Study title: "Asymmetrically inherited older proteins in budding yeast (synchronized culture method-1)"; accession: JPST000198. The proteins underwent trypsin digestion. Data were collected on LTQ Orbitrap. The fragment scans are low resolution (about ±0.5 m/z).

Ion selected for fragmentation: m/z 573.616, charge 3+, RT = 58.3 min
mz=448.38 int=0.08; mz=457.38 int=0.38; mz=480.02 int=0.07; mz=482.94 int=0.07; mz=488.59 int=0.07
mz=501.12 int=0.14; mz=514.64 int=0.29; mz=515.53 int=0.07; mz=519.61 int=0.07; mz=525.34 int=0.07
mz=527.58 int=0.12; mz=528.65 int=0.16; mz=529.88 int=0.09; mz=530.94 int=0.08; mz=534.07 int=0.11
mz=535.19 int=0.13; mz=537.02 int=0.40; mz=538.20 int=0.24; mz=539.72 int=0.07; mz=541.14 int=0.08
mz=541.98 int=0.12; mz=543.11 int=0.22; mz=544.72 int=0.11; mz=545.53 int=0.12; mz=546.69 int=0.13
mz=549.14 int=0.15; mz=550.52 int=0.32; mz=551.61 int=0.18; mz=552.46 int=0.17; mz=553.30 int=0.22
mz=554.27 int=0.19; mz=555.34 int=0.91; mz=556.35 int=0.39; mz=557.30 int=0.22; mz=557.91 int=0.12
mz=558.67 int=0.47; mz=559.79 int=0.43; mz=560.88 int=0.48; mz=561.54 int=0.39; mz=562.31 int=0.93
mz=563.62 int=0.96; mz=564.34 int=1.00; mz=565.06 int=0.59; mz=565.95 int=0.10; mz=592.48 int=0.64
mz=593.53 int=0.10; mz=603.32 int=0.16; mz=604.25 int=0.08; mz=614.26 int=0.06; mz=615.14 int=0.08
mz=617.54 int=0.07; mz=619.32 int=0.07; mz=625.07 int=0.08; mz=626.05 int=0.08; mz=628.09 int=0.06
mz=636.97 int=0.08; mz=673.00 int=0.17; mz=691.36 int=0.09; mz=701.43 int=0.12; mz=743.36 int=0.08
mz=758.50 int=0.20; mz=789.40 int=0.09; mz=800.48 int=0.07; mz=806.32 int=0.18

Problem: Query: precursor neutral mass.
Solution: Computed: 1717.826 Da. Method: (m/z − 1.00728) × 3.

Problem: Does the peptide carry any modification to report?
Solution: Yes, modified as follows: carbamidomethylation on C13.

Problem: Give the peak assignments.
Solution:
y5 535.19
y7 +VG 691.36
y8 +D 806.32
y11^2 +IGI 545.53
y13^2 +GS 617.54
b5 543.11
b7 +SI 743.36
b9^2 +GI 457.38
b11^2 +DV 564.34
b13^2 +GC(+57.02) 673.00
b14^2 +G 701.43
b15^2 +N 758.50
b5-H2O 525.34

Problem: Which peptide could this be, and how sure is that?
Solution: {"TRPMGSIGIDVGC(+57.02)GNGK": "99%"}

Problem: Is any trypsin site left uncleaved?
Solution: None.